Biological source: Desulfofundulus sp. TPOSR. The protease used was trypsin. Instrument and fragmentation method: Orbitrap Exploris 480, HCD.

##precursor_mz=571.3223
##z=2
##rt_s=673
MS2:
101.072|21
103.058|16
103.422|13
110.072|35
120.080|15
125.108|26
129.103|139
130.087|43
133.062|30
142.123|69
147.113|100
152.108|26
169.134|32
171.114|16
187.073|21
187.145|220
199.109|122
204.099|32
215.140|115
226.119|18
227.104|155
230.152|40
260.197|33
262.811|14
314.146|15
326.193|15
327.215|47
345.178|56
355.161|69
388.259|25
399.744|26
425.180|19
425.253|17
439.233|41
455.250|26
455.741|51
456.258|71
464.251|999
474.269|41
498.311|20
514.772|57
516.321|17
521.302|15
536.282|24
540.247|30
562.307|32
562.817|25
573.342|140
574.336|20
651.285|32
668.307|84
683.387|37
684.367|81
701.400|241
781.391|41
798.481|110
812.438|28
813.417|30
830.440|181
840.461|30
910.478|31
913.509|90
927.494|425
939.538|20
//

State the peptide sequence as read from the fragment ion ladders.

For precursor m/z 571.3223 and charge 2+: neutral mass 1140.630 Da.

y ladder (C-terminus first), start = water + proton (19.018):
y1 147.113: +128.095 = K
y2 260.197: +113.084 = L/I
y3 388.259: +128.062 = Q
y4 516.321: +128.062 = Q
y5 573.342: +57.021 = G
y6 701.400: +128.058 = Q
y7 830.440: +129.040 = E
y8 927.494: +97.054 = P
Mass difference, last y ion to MH+: 214.14 = a gap consistent with L/I + T

The steps fix [214.14]PEQGQQLK, where a mass stands for residues that they leave open. Any L could be I.

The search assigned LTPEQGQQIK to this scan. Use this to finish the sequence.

- LT: calculated 214.132, observed 214.14
The whole peptide comes to 1140.614 Da, against 1140.630 measured.

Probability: 0.90
Peaks accounted for: 101.07 is Imm-Q; 129.10 is y1-H2O; 130.09 is y1-NH3; 147.11 is y1; 171.11 is internal TP-CO; 187.15 is a2; 199.11 is internal TP; 215.14 is b2; 227.10 is internal PE; 260.20 is y2; 314.15 is internal QGQ; 355.16 is internal PEQ; 388.26 is y3; 455.25 is y8-H2O 2+; 455.74 is y8-NH3 2+; 464.25 is y8 2+; 514.77 is y9 2+; 516.32 is y4; 540.25 is internal PEQGQ; 562.31 is precursor-H2O 2+; 573.34 is y5; 668.31 is internal PEQGQQ; 684.37 is y6-NH3; 701.40 is y6; 812.44 is y7-H2O; 813.42 is y7-NH3; 830.44 is y7; 910.48 is y8-NH3; 927.49 is y8